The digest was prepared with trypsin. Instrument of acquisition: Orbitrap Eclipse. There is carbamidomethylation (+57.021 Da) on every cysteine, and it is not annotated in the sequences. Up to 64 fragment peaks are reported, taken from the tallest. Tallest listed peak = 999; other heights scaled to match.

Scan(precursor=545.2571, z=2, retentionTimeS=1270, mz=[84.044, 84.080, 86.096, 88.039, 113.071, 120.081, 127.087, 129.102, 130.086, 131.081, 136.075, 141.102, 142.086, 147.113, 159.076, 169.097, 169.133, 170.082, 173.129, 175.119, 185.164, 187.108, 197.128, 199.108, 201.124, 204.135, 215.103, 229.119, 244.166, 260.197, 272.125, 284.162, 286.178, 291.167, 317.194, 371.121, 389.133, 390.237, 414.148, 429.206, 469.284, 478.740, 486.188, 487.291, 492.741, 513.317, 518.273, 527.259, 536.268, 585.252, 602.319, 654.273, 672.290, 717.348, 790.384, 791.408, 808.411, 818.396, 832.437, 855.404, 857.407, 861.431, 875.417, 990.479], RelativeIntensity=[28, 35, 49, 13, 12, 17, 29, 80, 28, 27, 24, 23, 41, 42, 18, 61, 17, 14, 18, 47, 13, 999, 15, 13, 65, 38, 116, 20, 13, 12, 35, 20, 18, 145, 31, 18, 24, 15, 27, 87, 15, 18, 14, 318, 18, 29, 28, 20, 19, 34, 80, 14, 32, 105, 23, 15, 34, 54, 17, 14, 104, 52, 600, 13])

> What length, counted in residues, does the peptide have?
Residue count: 11.

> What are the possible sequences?
1) DVGTDDPVSGK [high]

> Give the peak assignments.
187.108 a2; 875.417 y9; 487.291 y5; 291.167 y3; 215.103 b2; 717.348 y7; 857.407 y9-H2O; 429.206 y9-H2O 2+; 602.319 y6; 129.102 y1-H2O; 818.396 y8; 147.113 y1; 204.135 y2; 272.125 b3; 84.080 imm. K-NH3; 130.086 y1-NH3; 131.081 int. GT-CO; 389.133 int. GTDD; 284.162 int. PVS; 478.740 y10-H2O 2+; 159.076 int. GT; 169.133 int. PV-CO; 469.284 y5-H2O; 390.237 y4; 197.128 int. PV; 88.039 a1